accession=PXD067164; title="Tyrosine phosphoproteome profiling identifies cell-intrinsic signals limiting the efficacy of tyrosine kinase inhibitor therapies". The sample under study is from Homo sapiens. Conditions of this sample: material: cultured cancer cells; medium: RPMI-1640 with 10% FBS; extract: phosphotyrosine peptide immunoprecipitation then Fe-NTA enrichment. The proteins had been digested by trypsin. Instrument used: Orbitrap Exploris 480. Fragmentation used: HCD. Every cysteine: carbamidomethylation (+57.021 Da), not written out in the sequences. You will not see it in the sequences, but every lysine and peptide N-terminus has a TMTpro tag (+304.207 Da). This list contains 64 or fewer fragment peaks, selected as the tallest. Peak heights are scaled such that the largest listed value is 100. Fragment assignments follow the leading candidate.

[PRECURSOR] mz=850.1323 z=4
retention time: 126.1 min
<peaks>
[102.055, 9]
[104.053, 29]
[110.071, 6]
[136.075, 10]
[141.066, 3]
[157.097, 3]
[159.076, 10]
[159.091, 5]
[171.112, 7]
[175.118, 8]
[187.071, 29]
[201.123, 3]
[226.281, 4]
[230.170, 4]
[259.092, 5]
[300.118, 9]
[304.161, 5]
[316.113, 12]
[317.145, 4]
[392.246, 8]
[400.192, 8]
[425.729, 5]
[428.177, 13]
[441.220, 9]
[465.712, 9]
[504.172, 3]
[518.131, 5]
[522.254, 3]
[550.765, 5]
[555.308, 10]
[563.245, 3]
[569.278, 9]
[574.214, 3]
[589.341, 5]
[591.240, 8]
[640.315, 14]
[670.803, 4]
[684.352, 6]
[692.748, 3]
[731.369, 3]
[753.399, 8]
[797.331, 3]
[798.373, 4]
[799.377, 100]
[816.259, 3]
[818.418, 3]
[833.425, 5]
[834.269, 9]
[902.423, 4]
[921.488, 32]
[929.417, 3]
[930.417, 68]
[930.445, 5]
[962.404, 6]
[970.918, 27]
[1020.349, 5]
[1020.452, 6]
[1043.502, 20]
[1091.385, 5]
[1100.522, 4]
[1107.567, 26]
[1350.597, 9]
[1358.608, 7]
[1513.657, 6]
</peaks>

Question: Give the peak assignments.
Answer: 175.118 = y1 +R | 304.161 = y2 +E | 441.220 = y3 +H | 569.278 = y4 +Q | 640.315 = y5 +A | 753.399 = y6 +L | 425.729 = y7 2+ +P | 921.488 = y8 +A | 1107.567 = y9 +W | 1350.597 = y10 +Y[+79.9663] | 1513.657 = y11 +Y | 970.918 = y15 2+ | 1020.452 = y16 2+ +V | 392.246 = b1 +S | 555.308 = b2 +Y | 684.352 = b3 +E | 799.377 = b4 +D | 930.417 = b5 +M | 1043.502 = b6 +I | 1100.522 = b7 +G | 1358.608 = b9 +EE | 833.425 = y7-NH3 | 962.404 = y15-NH3 2+ | 902.423 = a5 | 159.076 = GE-CO internal | 171.112 = IG internal | 187.071 = GE internal | 259.092 = EE internal | 300.118 = PSD internal | 316.113 = GEE internal | 428.177 = PSDQ internal | 591.240 = PSDQY internal | 834.269 = PSDQYY[+79.9663] internal | 102.055 = Imm-E | 104.053 = Imm-M | 110.071 = Imm-H | 136.075 = Imm-Y | 159.091 = Imm-W

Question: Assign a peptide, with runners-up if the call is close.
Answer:
#1 SYEDMIGEEVPSDQYY[+79.9663]WAPLAQHER - highly likely, 90%
#2 SYEDMIGEEVPSDQY[+79.9663]YWAPLAQHER - less likely, 10%

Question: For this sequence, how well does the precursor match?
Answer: The calculated m/z equals 850.1315; accordingly, the error equals +0.9 ppm.